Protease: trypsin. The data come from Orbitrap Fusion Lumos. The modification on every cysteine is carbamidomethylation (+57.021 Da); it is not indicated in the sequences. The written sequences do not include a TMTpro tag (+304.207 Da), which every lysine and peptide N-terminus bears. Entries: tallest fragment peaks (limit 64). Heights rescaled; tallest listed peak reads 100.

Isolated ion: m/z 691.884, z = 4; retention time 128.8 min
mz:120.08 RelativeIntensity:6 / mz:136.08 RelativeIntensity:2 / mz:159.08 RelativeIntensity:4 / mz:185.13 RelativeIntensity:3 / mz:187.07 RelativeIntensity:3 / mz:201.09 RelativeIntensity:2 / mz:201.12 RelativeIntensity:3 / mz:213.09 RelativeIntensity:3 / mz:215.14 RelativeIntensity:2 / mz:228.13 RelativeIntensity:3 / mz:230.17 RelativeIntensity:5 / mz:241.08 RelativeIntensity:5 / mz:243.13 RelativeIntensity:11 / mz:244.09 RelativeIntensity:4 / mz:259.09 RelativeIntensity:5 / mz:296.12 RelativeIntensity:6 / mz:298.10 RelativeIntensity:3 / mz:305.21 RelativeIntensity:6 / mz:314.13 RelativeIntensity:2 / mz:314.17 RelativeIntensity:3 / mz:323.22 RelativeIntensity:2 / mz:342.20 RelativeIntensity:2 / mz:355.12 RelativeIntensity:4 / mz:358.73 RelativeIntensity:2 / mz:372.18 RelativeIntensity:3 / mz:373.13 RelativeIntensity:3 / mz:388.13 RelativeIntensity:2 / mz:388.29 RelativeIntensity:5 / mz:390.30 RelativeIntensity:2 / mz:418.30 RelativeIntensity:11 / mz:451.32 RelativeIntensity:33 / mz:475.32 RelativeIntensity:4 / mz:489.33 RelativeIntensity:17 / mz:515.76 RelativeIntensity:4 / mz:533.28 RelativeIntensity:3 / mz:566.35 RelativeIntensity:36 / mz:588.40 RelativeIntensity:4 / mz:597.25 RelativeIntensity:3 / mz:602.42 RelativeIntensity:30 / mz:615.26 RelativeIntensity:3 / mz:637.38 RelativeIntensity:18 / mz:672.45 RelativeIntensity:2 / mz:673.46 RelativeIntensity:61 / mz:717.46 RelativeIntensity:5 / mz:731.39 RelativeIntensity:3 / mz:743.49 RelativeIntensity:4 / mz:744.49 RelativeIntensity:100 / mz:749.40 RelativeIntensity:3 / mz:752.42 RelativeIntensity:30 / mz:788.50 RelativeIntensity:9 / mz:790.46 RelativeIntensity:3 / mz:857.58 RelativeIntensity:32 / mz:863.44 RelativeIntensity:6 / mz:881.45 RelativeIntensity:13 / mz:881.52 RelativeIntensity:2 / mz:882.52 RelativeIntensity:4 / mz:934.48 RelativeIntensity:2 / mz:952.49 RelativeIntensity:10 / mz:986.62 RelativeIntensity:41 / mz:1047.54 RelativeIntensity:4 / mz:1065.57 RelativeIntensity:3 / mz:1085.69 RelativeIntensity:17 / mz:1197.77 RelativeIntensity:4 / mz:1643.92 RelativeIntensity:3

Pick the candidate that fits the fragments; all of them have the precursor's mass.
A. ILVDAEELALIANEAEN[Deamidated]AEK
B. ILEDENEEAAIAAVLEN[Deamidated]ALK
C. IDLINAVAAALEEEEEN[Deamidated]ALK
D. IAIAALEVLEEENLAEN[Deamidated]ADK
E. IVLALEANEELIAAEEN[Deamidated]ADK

Choice D (IAIAALEVLEEENLAEN[Deamidated]ADK).

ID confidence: 99%
Ions assigned: N[Deamidated]A-CO internal at 159.08; AI internal at 185.13; N[Deamidated]A internal at 187.07; AE internal at 201.09; LE-CO internal at 215.14; NL internal at 228.13; EE-H2O internal at 241.08; LE internal at 243.13; EN internal at 244.09; EE internal at 259.09; tag ion at 305.21; ALE internal at 314.17; LEV internal at 342.20; EEN-H2O internal at 355.12; LEE internal at 372.18; EEN internal at 373.13; EEE internal at 388.13; a1 at 390.30; b1 at 418.30; y1 at 451.32; b2 at 489.33; y2 at 566.35; b3 at 602.42; y3 at 637.38; b4 at 673.46; b5 at 744.49; y4 at 752.42; b6 at 857.58; y5-H2O at 863.44; y5 at 881.45; y6-H2O at 934.48; y6 at 952.49; b7 at 986.62; y7 at 1065.57; b8 at 1085.69